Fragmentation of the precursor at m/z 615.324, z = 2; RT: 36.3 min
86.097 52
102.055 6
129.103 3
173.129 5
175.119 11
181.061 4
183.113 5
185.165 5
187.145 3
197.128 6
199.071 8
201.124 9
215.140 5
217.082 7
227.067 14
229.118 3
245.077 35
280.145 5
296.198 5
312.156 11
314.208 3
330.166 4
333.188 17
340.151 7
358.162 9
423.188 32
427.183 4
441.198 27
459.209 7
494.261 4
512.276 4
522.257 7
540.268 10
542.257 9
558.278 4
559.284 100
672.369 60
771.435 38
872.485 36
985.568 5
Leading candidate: EDLTVIPEGTR [confident, 99%]
PTMs: none; Chemical formula: C52H88N14O20; Bond coverage: 7 of 10; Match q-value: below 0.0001; Order taken from the database: E1-D2, P7-E8, G9-T10
Annotation:
mz,ion
559.284,y5
672.369,y6
86.097,L/I immonium
771.435,y7
872.485,y8
245.077,b2
441.198,b4-H2O
333.188,y3
227.067,b2-H2O
175.119,y1
540.268,b5-H2O
201.124,internal TV
358.162,b3
542.257,y5-NH3
217.082,a2
340.151,b3-H2O
459.209,b4
102.055,a1
197.128,internal LT-H2O
985.568,y9
215.140,internal LT
183.113,internal TV-H2O
296.198,internal LTV-H2O
173.129,internal TV-CO
280.145,y5²⁺
558.278,b5
330.166,a3
229.118,internal DL
314.208,internal LTV
187.145,internal LT-CO

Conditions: Peptides were generated by digestion with trypsin. These are HCD spectra.